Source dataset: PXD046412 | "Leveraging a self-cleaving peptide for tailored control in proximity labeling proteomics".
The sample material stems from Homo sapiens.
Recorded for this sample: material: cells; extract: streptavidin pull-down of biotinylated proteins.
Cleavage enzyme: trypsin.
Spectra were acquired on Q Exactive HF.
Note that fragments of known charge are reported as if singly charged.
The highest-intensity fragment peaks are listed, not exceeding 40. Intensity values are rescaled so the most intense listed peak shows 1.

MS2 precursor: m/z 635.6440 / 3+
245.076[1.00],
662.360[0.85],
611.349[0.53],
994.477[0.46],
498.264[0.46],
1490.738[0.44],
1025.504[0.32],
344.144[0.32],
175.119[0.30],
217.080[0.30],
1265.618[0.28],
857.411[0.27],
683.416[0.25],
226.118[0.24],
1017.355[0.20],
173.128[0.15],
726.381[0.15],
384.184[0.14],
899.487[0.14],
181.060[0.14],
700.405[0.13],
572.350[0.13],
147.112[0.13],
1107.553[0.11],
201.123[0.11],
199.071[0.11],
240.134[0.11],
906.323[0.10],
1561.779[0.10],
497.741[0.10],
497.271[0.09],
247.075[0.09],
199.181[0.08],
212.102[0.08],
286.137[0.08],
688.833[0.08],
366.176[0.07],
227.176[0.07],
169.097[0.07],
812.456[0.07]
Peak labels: 175.12 y1 +R; 498.26 y4 +PPE; 611.35 y5 +L; 726.38 y6 +D; 857.41 y7 +M; 994.48 y8 +H; 497.74 y8^2+; 1107.55 y9 +I; 1265.62 y11 +SA; 1490.74 y13 +PQ; 1561.78 y14 +A; 245.08 b2 +DE; 344.14 b3 +V; 384.18 y3-NH3; 688.83 y12-NH3^2+; 217.08 a2; 169.10 internal-AP; 226.12 internal-PQ; 247.08 internal-MD; 497.27 internal-PQSAI
Best candidate: DEVAPQSAIHMDLPPER
Confidence: confident
Other contenders: none in contention
Modifications: none | Calculated monoisotopic mass: 1903.9098 Da | Matched intensity: 62% | Bond coverage: 11 of 16 | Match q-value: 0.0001 | Protein match: Protein AHNAK2 (AHNAK2, Q8IVF2) | Taxon: Homo sapiens | Measured neutral mass: 1903.910 Da | Residues the ladder does not order: D1-E2, P5-Q6, S7-A8, P14-E16